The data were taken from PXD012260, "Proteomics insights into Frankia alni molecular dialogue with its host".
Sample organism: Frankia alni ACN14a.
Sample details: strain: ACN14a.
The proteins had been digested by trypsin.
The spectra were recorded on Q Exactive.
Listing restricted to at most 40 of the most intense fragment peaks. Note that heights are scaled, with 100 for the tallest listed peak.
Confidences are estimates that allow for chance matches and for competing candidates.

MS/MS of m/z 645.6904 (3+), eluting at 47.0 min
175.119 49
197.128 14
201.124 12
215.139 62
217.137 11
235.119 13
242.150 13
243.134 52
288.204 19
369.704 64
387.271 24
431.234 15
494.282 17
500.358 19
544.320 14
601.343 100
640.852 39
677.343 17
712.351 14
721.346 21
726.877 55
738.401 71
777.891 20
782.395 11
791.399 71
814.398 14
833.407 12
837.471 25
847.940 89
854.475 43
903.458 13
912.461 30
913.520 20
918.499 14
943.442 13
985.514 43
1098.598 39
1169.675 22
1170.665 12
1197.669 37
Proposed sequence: VTATRPLDMIVHGLGAQR - confident
Formula: C83H143N27O24S
Monoisotopic mass: 1934.0520 Da
Intensity explained: 45%
Bond coverage: 10 of 17
Neutral mass: 1934.049 Da
Explained peaks:
| m/z | ion |
|---|---|
| 175.119 | y1 |
| 431.234 | y4 |
| 544.320 | y5 |
| 601.343 | y6 |
| 738.401 | y7 |
| 369.704 | y7^2 |
| 837.471 | y8 |
| 918.499 | y17^2 |
| 201.124 | b2 |
| 854.475 | b8 |
| 985.514 | b9 |
| 1098.598 | b10 |
| 1197.669 | b11 |
| 1169.675 | a11 |
| 242.150 | internal LGA |